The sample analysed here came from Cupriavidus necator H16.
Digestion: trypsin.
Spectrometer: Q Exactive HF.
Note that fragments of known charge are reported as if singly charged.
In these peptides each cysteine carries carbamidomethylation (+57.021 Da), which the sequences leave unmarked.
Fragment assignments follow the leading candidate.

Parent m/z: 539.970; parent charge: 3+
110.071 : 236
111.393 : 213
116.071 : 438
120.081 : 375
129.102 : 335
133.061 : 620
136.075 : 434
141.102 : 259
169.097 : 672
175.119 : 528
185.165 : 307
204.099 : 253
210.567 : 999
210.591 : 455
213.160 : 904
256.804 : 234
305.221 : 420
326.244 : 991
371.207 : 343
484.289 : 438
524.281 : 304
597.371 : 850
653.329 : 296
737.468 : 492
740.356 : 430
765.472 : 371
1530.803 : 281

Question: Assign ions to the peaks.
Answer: 175.12: y1; 524.28: y4; 653.33: y5; 740.36: y6; 371.21: b3; 484.29: b4; 597.37: b5; 765.47: b7; 737.47: a7; 136.08: imm Y

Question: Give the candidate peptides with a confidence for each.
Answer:
  RVDLLPAISESVYR (99%)